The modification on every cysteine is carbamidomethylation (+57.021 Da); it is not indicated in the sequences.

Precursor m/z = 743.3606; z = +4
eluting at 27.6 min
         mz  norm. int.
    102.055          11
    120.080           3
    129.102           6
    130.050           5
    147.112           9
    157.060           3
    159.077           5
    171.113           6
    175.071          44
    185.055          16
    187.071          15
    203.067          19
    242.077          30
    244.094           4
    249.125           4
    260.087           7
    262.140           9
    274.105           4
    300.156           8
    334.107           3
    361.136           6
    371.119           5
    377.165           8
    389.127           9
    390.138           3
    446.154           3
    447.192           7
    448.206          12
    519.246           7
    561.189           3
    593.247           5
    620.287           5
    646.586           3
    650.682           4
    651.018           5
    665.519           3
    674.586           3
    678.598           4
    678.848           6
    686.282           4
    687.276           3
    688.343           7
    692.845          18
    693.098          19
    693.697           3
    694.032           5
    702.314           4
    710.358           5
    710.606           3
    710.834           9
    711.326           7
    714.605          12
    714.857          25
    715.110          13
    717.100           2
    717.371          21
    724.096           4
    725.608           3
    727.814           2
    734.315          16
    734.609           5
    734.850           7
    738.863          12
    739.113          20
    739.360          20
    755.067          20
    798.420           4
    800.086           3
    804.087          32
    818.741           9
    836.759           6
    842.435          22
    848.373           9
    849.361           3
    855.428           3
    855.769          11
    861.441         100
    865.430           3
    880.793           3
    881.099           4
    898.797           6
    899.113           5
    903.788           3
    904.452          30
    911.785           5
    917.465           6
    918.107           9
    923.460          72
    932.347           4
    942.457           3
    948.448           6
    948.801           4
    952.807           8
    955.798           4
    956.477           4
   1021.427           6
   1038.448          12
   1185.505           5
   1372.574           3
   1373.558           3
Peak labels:
147.112,y1 +K
650.682,y18^3
693.697,y19^3 +E
717.371,y20^3 +A
755.067,y21^3 +L
804.087,y22^3 +F
842.435,y23^3 +D
861.441,y24^3 +G
904.452,y25^3 +E
923.460,y26^3 +G
692.845,y26^4
714.605,y27^4 +S
203.067,b2 +DS
260.087,b3 +G
389.127,b4 +E
446.154,b5 +G
561.189,b6 +D
1021.427,b10
129.102,y1-H2O
185.055,b2-H2O
242.077,b3-H2O
371.119,b4-H2O
175.071,a2
361.136,a4
738.863,precursor-H2O^4
739.113,precursor-NH3^4
159.077,int(SA)
187.071,int(GE)
244.094,int(GEG)
274.105,int(SGE)
102.055,immonium E
120.080,immonium F
651.018,y18^3 isotope
693.098,y26^4 isotope
694.032,y19^3 isotope
714.857,y27^4 isotope
715.110,y27^4 2nd isotope
739.360,precursor-NH3^4 isotope
Ranked matches:
1) DSGEGDFLAEGGGVRGPRVVERHQSACK [90%]
Mods: only the fixed ones | Theoretical neutral mass: 2969.4162 Da | Error: -1.0 ppm | Share of listed intensity explained: 67% | Bonds covered: 11 of 27 | Protein match: Fibrinogen alpha chain (FGA, P02671) | Location: 21-48 | Organism: Homo sapiens | Neutral mass: 2969.413 Da | Order taken from the database: G11-C27

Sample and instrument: The sample comes from Homo sapiens. The fragments were produced by HCD.